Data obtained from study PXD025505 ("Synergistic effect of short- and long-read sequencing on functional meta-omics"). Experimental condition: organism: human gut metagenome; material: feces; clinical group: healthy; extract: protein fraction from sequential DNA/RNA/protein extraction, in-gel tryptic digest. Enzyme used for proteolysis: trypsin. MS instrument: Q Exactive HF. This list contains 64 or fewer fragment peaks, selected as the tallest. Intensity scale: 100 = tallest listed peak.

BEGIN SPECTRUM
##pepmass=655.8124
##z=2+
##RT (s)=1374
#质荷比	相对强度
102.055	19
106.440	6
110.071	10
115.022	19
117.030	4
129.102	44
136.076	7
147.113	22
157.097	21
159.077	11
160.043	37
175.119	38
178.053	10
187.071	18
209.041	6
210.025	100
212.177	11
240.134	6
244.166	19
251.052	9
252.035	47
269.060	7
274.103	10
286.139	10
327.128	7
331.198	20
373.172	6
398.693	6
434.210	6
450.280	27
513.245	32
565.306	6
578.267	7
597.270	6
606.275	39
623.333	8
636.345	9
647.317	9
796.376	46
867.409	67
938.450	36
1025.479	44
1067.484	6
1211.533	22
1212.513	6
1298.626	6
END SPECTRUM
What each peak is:
102.055,imm. E
129.102,a2
157.097,b2
159.077,internal SA
175.119,y1
187.071,internal GE
274.103,internal GES
286.139,b3
373.172,b4
398.693,y6²⁺
434.210,y7²⁺
450.280,y3
513.245,y9²⁺
565.306,y4
597.270,y11-H2O²⁺
606.275,y11²⁺
636.345,y5
796.376,y6
867.409,y7
938.450,y8
1025.479,y9
1211.533,y11
Top hit: VGESAAC(+57.02)ADKFR
ID confidence: firm, 99%
Mods: carbamidomethylation on C7
Monoisotopic mass: 1309.6085 Da
Matched intensity: 57%
Precursor neutral mass: 1309.610 Da
Order not shown by the fragments: K10-F11